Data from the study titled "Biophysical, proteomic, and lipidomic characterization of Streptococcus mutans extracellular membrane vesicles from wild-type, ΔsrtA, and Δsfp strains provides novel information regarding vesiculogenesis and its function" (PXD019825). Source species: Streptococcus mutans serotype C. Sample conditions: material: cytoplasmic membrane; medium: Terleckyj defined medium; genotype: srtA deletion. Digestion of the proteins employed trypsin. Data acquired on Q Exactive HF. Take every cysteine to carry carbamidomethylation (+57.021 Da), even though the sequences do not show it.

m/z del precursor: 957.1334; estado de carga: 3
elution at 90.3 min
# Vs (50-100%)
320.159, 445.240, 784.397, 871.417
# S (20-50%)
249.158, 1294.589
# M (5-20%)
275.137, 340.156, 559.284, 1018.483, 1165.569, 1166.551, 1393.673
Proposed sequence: GVYLNEDGSVNLSKVEFFSPGANPSNK
Estimated confidence: fairly confident
Modifications: none; Elemental formula: C127H193N33O43; Calculated monoisotopic mass: 2868.3930 Da; Precursor mass error: -5.1 ppm; Bond coverage: 9 of 26; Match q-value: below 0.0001; Source protein: Formate acetyltransferase (pfl, Q59934); Position in protein: 624-650
What each peak is: 320.159 b3, 445.240 y4, 559.284 y5, 784.397 y8, 871.417 y9, 1018.483 y10, 1165.569 y11, 1294.589 y12, 1393.673 y13